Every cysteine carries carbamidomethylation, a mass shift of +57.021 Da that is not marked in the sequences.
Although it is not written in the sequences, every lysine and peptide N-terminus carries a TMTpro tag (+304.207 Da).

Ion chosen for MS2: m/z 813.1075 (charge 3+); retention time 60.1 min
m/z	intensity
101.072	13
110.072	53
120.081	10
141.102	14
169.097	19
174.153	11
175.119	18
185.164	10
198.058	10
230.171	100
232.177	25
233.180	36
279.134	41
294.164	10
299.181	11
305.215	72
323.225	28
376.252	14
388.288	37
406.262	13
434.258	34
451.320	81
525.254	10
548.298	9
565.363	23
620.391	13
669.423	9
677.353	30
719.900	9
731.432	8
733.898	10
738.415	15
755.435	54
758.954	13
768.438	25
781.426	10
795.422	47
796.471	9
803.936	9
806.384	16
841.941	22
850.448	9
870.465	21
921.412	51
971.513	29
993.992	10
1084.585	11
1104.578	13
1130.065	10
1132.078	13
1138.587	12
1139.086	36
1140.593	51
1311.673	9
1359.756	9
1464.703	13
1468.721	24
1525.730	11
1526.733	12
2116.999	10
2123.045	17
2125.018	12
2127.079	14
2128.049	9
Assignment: ENEEDKLTDW(+3.99)NK
ID confidence: probable, 90%
Not ruled out: none close
Formula: C87[13C]21H172N20[15N]6O36; Calculated mass: 2436.2954 Da; Precursor error: +2.2 ppm; Matched intensity: 34%; Backbone bonds with an ion: 9 of 11; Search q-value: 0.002; Precursor neutral mass: 2436.301 Da
Matched peaks: y1 451.320, y2 565.363, y3 755.435, y4 870.465, y5 971.513, y7(2+) 758.954, b1 434.258, b2 548.298, b4 806.384, b5 921.412, b7(2+) 733.898, b9(2+) 841.941, b11(2+) 993.992, y3-NH3 738.415, a1 406.262, tag ion 305.215

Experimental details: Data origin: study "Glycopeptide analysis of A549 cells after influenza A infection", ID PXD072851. Protease: trypsin. Ions fragmented via HCD.